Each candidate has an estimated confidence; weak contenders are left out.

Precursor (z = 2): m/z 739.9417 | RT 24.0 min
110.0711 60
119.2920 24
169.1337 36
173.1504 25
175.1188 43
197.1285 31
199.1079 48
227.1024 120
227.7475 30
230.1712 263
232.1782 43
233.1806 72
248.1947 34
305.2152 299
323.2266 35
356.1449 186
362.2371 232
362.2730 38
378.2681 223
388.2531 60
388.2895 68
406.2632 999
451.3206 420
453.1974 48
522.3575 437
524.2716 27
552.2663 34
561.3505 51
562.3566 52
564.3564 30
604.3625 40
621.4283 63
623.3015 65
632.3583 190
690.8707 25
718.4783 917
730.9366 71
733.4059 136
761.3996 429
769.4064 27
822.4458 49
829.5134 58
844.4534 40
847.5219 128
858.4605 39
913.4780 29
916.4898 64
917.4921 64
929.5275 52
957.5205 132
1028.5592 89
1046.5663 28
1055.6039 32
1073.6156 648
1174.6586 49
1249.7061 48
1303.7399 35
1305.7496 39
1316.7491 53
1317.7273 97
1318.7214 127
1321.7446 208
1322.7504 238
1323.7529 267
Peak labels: PV-CO internal at 169.13 | PV internal at 197.13 | PE-CO internal at 199.11 | PE internal at 227.10 | cleaved tag at 305.22 | PEE internal at 356.14 | a1 at 378.27 | b1 at 406.26 | y1 at 451.32 | PEEP internal at 453.20 | y2 at 522.36 | PEEPV internal at 552.27 | a3 at 604.36 | y3 at 621.43 | PEEPVA internal at 623.30 | b3 at 632.36 | y4 at 718.48 | precursor-H2O²⁺ at 730.94 | a4 at 733.41 | b4 at 761.40 | y5-H2O at 829.51 | y5 at 847.52 | b5 at 858.46 | a6 at 929.53 | b6 at 957.52 | b7 at 1028.56 | y7-H2O at 1055.60 | y7 at 1073.62
Candidate: [TMTpro]-TPEEPVAK[TMTpro], probability 0.99
Elemental formula: C54[13C]14H113N11[15N]4O20
Mass error: +3.5 ppm
Intensity explained: 69%
Bonds covered: 6 of 7
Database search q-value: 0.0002
Neutral mass: 1477.869 Da
Residues the ladder does not order: P2-E3

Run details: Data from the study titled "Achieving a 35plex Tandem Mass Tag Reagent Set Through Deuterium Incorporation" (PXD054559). organism=Homo sapiens. Experimental condition: material: cells. Digested with trypsin. Fragmentation technique: HCD.